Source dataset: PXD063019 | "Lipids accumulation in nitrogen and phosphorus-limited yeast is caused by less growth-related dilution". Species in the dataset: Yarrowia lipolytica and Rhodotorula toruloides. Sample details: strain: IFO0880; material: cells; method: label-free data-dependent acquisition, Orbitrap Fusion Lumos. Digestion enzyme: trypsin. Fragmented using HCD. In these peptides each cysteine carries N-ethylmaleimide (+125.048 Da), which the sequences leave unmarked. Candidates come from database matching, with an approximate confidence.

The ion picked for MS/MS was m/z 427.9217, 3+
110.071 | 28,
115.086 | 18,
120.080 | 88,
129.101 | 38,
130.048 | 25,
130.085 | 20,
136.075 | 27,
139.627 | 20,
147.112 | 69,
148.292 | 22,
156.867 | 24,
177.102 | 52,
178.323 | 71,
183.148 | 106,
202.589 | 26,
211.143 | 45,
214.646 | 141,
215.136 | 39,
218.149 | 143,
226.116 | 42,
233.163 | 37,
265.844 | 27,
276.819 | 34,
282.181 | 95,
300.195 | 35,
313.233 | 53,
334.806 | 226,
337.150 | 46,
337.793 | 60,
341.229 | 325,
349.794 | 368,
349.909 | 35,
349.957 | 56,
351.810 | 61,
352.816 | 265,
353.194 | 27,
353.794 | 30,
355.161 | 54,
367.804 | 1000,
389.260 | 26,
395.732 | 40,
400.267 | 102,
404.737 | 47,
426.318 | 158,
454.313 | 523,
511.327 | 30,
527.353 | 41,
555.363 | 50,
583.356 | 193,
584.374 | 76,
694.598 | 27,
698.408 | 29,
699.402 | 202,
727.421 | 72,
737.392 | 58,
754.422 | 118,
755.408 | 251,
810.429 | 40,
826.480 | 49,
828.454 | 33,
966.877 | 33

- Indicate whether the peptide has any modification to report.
  Yes. Modification(s): deamidation on N6.

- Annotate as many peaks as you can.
  147.112: y1 +K
218.149: y2 +A
214.646: y4++ +PL
527.353: y5 +V
584.374: y6 +G
699.402: y7 +N(+0.98)
828.454: y8 +E
341.229: b3 +RLA
454.313: b4 +L
583.356: b5 +E
755.408: b7 +N(+0.98)G
129.101: y1-H2O
130.085: y1-NH3
810.429: y8-H2O
737.392: b7-H2O
313.233: a3
426.318: a4
555.363: a5
282.181: internal PLA

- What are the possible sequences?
  RLALEN(+0.98)GVPLAK
Conf.: 0.99

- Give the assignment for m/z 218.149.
  The ion observed at m/z 218.149 is y2. It represents the last 2 residues (AK), charge 1+.

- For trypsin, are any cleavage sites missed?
  The sequence shows 1: after R1.

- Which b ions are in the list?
  b3, b4, b5 and b7.

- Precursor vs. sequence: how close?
  Calc. m/z 427.9224, error -1.5 ppm.